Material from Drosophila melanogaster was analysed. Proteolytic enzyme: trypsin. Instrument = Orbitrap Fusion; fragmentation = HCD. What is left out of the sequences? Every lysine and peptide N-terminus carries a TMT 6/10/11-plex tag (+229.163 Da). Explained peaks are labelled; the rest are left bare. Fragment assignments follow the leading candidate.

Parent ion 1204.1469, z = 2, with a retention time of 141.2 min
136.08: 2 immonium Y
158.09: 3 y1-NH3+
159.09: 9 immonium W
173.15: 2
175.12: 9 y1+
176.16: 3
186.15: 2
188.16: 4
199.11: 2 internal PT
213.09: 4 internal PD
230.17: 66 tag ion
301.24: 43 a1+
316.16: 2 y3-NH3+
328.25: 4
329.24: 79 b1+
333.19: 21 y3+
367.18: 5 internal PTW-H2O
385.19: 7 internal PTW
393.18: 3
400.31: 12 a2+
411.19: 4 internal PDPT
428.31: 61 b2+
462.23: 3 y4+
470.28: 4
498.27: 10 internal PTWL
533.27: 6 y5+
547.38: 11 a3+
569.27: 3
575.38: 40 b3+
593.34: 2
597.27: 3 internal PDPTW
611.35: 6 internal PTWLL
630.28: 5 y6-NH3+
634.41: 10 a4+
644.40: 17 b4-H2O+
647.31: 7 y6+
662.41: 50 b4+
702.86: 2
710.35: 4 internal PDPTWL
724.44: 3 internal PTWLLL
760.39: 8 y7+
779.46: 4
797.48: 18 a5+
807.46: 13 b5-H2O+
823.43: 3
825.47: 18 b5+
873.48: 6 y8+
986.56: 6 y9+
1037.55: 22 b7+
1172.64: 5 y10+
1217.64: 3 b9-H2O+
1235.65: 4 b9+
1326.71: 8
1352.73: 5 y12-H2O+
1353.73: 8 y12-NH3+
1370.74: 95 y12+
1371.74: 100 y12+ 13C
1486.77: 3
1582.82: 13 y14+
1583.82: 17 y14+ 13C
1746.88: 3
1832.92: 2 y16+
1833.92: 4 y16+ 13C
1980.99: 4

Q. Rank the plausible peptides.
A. VVFSYPDPTWLLLNAEGTR
ID confidence: 99%
Other possibilities: n/a

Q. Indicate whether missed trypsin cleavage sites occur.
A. None present.

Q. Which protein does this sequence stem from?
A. 1-Acylglycerol-3-phosphate O-acyltransferase 3, isoform E (Agpat3, D5AEK7), residues 174 to 192.

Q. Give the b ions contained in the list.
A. b1, b2, b3, b4, b5, b7 and b9.

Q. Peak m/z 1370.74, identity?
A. The peak at m/z 1370.74 is assigned to y12+, which represents the last 12 residues (PTWLLLNAEGTR), charge 1+.